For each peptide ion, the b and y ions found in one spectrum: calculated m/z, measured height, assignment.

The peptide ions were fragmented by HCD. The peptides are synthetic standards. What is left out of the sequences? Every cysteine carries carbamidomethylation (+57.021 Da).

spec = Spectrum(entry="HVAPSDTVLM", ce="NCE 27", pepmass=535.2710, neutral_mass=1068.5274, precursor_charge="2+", ions={150.058: (24, "y(1)"), 263.142: (50, "y(2)"), 308.172: (6, "b(3)"), 354.669: (11, "b(7)^2+"), 404.203: (9, "b(8)^2+"), 607.283: (8, "b(6)"), 708.331: (54, "b(7)"), 807.400: (100, "b(8)"), 920.484: (24, "b(9)")})

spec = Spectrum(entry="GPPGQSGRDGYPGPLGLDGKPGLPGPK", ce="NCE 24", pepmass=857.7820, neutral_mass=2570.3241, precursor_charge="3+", ions={147.113: (4, "y(1)"), 155.081: (20, "b(2)"), 244.166: (7, "y(2)"), 398.240: (25, "y(4)"), 425.761: (5, "y(9)^2+"), 437.214: (7, "b(5)"), 483.274: (7, "y(10)^2+"), 536.744: (9, "b(11)^2+"), 539.816: (8, "y(11)^2+"), 568.327: (13, "y(12)^2+"), 568.345: (13, "y(6)"), 585.270: (6, "b(12)^2+"), 613.781: (14, "b(13)^2+"), 665.398: (49, "y(7)"), 673.396: (25, "y(14)^2+"), 718.849: (19, "b(15)^2+"), 747.360: (16, "b(16)^2+"), 750.433: (100, "y(16)^2+"), 803.902: (26, "b(17)^2+"), 850.515: (25, "y(9)"), 860.475: (13, "y(18)^2+"), 861.416: (36, "b(18)^2+"), 953.974: (32, "b(20)^2+"), 965.541: (29, "y(10)"), 1068.066: (13, "y(22)^2+"), 1072.481: (46, "b(11)"), 1087.553: (23, "b(23)^2+"), 1132.095: (10, "y(23)^2+"), 1135.647: (17, "y(12)"), 1160.606: (11, "y(24)^2+"), 1209.132: (62, "y(25)^2+"), 1226.555: (14, "b(13)")})

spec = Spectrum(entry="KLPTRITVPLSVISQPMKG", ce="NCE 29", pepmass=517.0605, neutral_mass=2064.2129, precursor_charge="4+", ions={204.134: (27, "y(2)"), 216.617: (9, "y(4)^2+"), 242.186: (10, "b(2)"), 324.163: (3, "y(6)^2+"), 335.175: (5, "y(3)"), 380.705: (8, "y(7)^2+"), 402.924: (6, "b(11)^3+"), 432.228: (100, "y(4)"), 455.298: (44, "b(8)^2+"), 502.652: (3, "b(14)^3+"), 503.824: (16, "b(9)^2+"), 560.286: (11, "y(5)"), 560.366: (25, "b(10)^2+"), 603.882: (84, "b(11)^2+"), 647.318: (90, "y(6)"), 653.416: (73, "b(12)^2+"), 709.958: (8, "b(13)^2+"), 760.402: (37, "y(7)"), 817.504: (5, "b(15)^2+"), 859.471: (9, "y(8)"), 909.588: (10, "b(8)"), 946.503: (8, "y(9)")})

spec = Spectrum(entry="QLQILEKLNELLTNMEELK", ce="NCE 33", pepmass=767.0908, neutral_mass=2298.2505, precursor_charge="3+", ions={147.113: (43, "y(1)"), 242.150: (56, "b(2)"), 260.197: (48, "y(2)"), 370.208: (28, "b(3)"), 389.239: (12, "y(3)"), 518.282: (23, "y(4)"), 649.323: (24, "y(5)"), 763.365: (24, "y(6)"), 787.927: (8, "y(13)^2+"), 864.413: (100, "y(7)"), 908.990: (21, "y(15)^2+"), 965.532: (20, "y(16)^2+"), 977.497: (84, "y(8)"), 1090.581: (34, "y(9)"), 1219.624: (11, "y(10)"), 1333.667: (10, "y(11)"), 1435.852: (11, "b(12)"), 1446.751: (10, "y(12)")})

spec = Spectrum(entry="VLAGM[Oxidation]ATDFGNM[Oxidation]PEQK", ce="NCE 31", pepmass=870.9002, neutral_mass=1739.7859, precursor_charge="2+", ions={147.113: (10, "y(1)"), 213.160: (52, "b(2)"), 275.171: (18, "y(2)"), 284.197: (10, "b(3)"), 341.218: (10, "b(4)"), 488.254: (11, "b(5)"), 501.267: (100, "y(4)"), 559.291: (6, "b(6)"), 648.302: (18, "y(5)"), 660.339: (5, "b(7)"), 762.345: (9, "y(6)"), 764.824: (8, "y(14)^2+"), 775.365: (11, "b(8)"), 819.367: (47, "y(7)"), 966.435: (34, "y(8)"), 1081.462: (39, "y(9)"), 1093.498: (6, "b(11)"), 1182.510: (55, "y(10)"), 1240.534: (6, "b(12)"), 1253.547: (35, "y(11)"), 1400.582: (5, "y(12)"), 1457.604: (12, "y(13)"), 1528.641: (12, "y(14)")})

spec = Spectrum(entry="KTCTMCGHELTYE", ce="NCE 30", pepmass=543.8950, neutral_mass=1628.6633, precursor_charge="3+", ions={148.060: (100, "y(1)"), 230.150: (2, "b(2)"), 311.124: (23, "y(2)"), 412.171: (1, "y(3)"), 488.694: (17, "b(8)^2+"), 491.228: (2, "b(4)"), 553.215: (59, "b(9)^2+"), 570.228: (1, "y(9)^2+"), 609.757: (39, "b(10)^2+"), 622.269: (2, "b(5)"), 660.281: (44, "b(11)^2+"), 741.812: (10, "b(12)^2+"), 782.299: (1, "b(6)"), 839.321: (2, "b(7)"), 976.380: (2, "b(8)"), 1105.422: (1, "b(9)")})

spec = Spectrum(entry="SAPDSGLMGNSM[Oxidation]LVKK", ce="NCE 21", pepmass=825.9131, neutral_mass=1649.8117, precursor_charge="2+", ions={147.113: (2, "y(1)"), 275.208: (5, "y(2)"), 374.276: (2, "y(3)"), 628.294: (5, "b(7)"), 640.839: (13, "y(12)^2+"), 746.879: (100, "y(14)^2+"), 759.334: (2, "b(8)"), 782.397: (3, "y(15)^2+"), 892.492: (13, "y(8)"), 1023.533: (10, "y(9)"), 1193.638: (3, "y(11)"), 1376.618: (3, "b(14)")})

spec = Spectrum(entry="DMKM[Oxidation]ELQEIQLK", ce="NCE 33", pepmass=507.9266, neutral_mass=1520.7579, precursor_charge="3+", ions={147.113: (57, "y(1)"), 247.075: (9, "b(2)"), 251.173: (4, "y(4)^2+"), 260.197: (49, "y(2)"), 326.127: (11, "b(5)^2+"), 375.170: (13, "b(3)"), 382.669: (7, "b(6)^2+"), 388.255: (28, "y(3)"), 446.699: (3, "b(7)^2+"), 501.340: (50, "y(4)"), 522.205: (11, "b(4)"), 574.305: (3, "y(9)^2+"), 630.382: (90, "y(5)"), 638.352: (25, "y(10)^2+"), 651.248: (100, "b(5)"), 758.441: (61, "y(6)"), 764.332: (22, "b(6)"), 871.525: (3, "y(7)"), 1000.567: (4, "y(8)"), 1021.433: (3, "b(8)"), 1147.603: (3, "y(9)")})

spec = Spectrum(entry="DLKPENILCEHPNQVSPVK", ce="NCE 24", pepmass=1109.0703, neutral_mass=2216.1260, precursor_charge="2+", ions={343.234: (12, "y(3)"), 357.213: (2, "b(3)"), 430.266: (15, "y(4)"), 583.309: (3, "b(5)"), 697.352: (3, "b(6)"), 810.436: (6, "b(7)"), 817.920: (2, "y(14)^2+"), 868.489: (27, "y(8)"), 894.441: (2, "b(15)^2+"), 923.520: (6, "b(8)"), 930.967: (100, "y(16)^2+"), 937.957: (4, "b(16)^2+"), 995.015: (11, "y(17)^2+"), 1005.548: (9, "y(9)"), 1036.017: (12, "b(18)^2+"), 1051.557: (43, "y(18)^2+"), 1134.590: (4, "y(10)"), 1212.593: (7, "b(10)"), 1294.621: (11, "y(11)"), 1349.652: (13, "b(11)"), 1407.705: (10, "y(12)"), 1520.789: (2, "y(13)"), 1634.832: (2, "y(14)"), 1787.875: (4, "b(15)"), 1860.927: (12, "y(16)"), 1874.906: (3, "b(16)")})

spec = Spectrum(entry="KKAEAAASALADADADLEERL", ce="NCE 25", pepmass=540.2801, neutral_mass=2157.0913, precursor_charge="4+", ions={129.102: (41, "b(2)^2+"), 132.102: (40, "y(1)"), 288.203: (8, "y(2)"), 330.190: (16, "y(5)^2+"), 335.698: (5, "b(7)^2+"), 379.214: (6, "b(8)^2+"), 387.703: (8, "y(6)^2+"), 400.219: (15, "b(13)^3+"), 414.732: (20, "b(9)^2+"), 417.246: (42, "y(3)"), 457.277: (12, "b(4)"), 462.240: (4, "b(15)^3+"), 471.274: (37, "b(10)^2+"), 506.793: (19, "b(11)^2+"), 546.288: (91, "y(4)"), 564.306: (57, "b(12)^2+"), 599.351: (5, "b(6)"), 599.825: (21, "b(13)^2+"), 657.338: (83, "b(14)^2+"), 659.372: (44, "y(5)"), 670.388: (8, "b(7)"), 677.339: (6, "y(20)^3+"), 692.857: (17, "b(15)^2+"), 750.370: (100, "b(16)^2+"), 774.399: (46, "y(6)"), 806.912: (10, "b(17)^2+"), 845.436: (12, "y(7)"), 941.541: (6, "b(10)"), 960.463: (11, "y(8)")})